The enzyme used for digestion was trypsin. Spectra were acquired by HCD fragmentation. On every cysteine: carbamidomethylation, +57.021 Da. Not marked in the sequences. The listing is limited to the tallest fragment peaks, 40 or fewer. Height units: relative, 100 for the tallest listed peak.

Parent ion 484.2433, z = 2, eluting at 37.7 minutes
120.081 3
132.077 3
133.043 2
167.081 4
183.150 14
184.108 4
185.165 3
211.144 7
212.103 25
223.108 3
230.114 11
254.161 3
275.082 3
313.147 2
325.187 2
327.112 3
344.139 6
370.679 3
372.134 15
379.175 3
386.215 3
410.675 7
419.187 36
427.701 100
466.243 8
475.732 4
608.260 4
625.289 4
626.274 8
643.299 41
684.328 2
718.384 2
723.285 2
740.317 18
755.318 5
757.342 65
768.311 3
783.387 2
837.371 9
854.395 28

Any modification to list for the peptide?
None.

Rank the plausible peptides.
LPNCPRPN [near certain]

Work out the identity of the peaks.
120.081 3 unassigned
132.077 3 unassigned
133.043 2 immonium C(cam)
167.081 4 unassigned
183.150 14 a2
184.108 4 unassigned
185.165 3 unassigned
211.144 7 b2
212.103 25 y2-H2O
223.108 3 unassigned
230.114 11 y2
254.161 3 PR internal
275.082 3 NC internal
313.147 2 unassigned
325.187 2 b3
327.112 3 unassigned
344.139 6 unassigned
370.679 3 unassigned
372.134 15 PNC internal
379.175 3 y6^2+
386.215 3 y3
410.675 7 unassigned
419.187 36 y7-NH3^2+
427.701 100 y7^2+
466.243 8 y4-NH3
475.732 4 prec-NH3^2+
608.260 4 unassigned
625.289 4 PNCPR internal
626.274 8 y5-NH3
643.299 41 y5
684.328 2 unassigned
718.384 2 unassigned
723.285 2 unassigned
740.317 18 y6-NH3
755.318 5 unassigned
757.342 65 y6
768.311 3 unassigned
783.387 2 unassigned
837.371 9 y7-NH3
854.395 28 y7

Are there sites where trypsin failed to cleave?
No missed sites.

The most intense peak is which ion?
The identity of the m/z 427.701 peak is y7^2+: the last 7 residues (PNCPRPN), charge 2+.